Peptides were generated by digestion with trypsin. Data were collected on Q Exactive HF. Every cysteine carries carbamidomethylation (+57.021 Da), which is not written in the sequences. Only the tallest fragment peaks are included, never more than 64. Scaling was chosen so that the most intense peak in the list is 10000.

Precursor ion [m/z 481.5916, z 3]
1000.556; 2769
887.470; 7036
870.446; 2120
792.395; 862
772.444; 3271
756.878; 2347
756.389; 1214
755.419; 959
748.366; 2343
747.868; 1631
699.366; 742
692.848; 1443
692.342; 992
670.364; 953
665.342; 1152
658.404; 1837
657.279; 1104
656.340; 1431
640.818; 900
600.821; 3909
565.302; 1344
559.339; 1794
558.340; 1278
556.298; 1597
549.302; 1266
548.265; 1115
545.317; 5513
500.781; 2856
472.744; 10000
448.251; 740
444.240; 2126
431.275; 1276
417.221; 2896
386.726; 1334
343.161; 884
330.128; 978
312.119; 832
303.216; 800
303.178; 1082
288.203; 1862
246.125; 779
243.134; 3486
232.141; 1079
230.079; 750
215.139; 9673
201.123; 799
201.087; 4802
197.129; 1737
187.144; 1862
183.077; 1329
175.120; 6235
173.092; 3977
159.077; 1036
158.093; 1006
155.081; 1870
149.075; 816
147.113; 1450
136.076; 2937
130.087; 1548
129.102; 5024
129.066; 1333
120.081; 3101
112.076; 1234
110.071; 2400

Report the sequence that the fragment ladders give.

Precursor record: m/z 481.5916 | charge 3+ | neutral mass 1441.753 Da.

y series, read from the C-terminus, starting from water plus a proton (19.018):
y1 175.120: +156.102 = R
y2 303.178: +128.058 = Q
y3 417.221: +114.043 = N
y4 545.317: +128.096 = K
y5 658.404: +113.087 = L/I
y6 772.444: +114.040 = N
y7 887.470: +115.026 = D
y8 1000.556: +113.086 = L/I
Remainder from the last y ion to MH+: 442.20 = a gap, not read here

We read the b series from the N-terminus, starting from a proton (1.007):
b2 243.134: +242.127 = a gap consistent with E + L/I, or K + N
b(n) 556.298: +313.164 = a gap, not read here

b 243.134 plus y 1000.556 differs from the neutral mass plus two protons by 200.08 = a gap consistent with A + E

From these steps alone: <gap 242.127><gap 200.08>LDNLKNQR. L stands for leucine or isoleucine, which have the same mass.

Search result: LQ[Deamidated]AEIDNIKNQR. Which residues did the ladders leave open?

242.127 Da is LQ[Deamidated], whose residues add up to 242.127.
200.08 Da is AE, whose residues add up to 200.080.
Calculated mass 1441.753 Da; observed 1441.753 Da.

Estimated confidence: very high, 99%
Fragment matches:
  158.093 y1-NH3
  173.092 int. Q[Deamidated]A-CO
  175.120 y1
  201.087 int. Q[Deamidated]A
  215.139 a2
  230.079 int. DN
  243.134 b2
  303.178 y2
  312.119 int. Q[Deamidated]AE-H2O
  330.128 int. Q[Deamidated]AE
  343.161 int. IDN
  386.726 y6++
  417.221 y3
  444.240 y7++
  500.781 y8++
  545.317 y4
  556.298 b5
  565.302 y9++
  600.821 y10++
  656.340 y11-H2O++
  658.404 y5
  665.342 y11++
  755.419 y6-NH3
  772.444 y6
  870.446 y7-NH3
  887.470 y7
  1000.556 y8